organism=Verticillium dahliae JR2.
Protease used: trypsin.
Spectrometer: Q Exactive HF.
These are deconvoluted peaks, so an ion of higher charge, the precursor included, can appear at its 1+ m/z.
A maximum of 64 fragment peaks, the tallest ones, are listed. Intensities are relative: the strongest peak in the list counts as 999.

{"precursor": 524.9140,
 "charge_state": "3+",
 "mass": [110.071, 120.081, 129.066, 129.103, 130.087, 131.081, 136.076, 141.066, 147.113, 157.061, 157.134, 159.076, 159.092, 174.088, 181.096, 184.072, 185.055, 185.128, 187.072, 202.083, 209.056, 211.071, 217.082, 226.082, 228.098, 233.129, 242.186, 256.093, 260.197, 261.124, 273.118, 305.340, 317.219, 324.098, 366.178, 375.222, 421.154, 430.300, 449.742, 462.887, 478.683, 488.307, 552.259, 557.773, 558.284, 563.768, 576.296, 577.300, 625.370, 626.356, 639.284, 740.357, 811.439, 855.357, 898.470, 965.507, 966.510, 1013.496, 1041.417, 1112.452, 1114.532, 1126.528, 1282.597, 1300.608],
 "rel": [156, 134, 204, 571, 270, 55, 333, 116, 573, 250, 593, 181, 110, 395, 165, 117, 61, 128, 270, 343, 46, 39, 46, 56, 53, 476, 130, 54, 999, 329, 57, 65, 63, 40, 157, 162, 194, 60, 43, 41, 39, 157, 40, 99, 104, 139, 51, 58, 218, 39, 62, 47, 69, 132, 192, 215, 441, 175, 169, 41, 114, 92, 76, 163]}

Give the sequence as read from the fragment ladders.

The precursor ion (m/z 524.9140, charge 3+) has a neutral mass of 1571.720 Da.

Beginning at water plus a proton (19.018), read the y ions from the C-terminus:
y1 147.113: +128.095 = K
y2 260.197: +113.084 = L/I
y3 375.222: +115.025 = D
y4 488.307: +113.085 = L/I
y5 625.370: +137.063 = H
y6 811.439: +186.069 = W
y7 898.470: +87.031 = S
y8 1013.496: +115.026 = D
y9 1114.532: +101.036 = T
y 1300.608: +186.076 = a mass that would fit W, or A + D, or E + G
MH+ - last y ion: 272.12 = a gap (residues unknown)

b series (read from the N-terminus; start 1.007, a proton):
b2 202.083: +201.076 = a mass that would fit N + S
b3 273.118: +71.035 = A

Partial sequence: <gap 201.076>A<gap 186.076>TDSWHLDLK. Read L as L or I.

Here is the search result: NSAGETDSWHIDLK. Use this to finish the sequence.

NS weighs 201.075, for the gap of 201.076.
GE weighs 186.064, for the gap of 186.076.
Calculated mass 1571.722 Da; observed 1571.720 Da.

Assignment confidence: 0.99
Assigned peaks:
110.071 immonium H
129.066 int. AG
129.103 y1-H2O
130.087 y1-NH3
131.081 int. SA-CO
141.066 int. SA-H2O
147.113 y1
159.076 int. SA
159.092 immonium W
174.088 a2
184.072 b2-H2O
185.055 b2-NH3
187.072 int. GE
202.083 b2
217.082 int. TD
242.186 y2-H2O
256.093 b3-NH3
260.197 y2
273.118 b3
366.178 int. HID
375.222 y3
449.742 y7^2
488.307 y4
557.773 y9^2
625.370 y5
811.439 y6
898.470 y7
1013.496 y8
1114.532 y9
1282.597 y11-H2O
1300.608 y11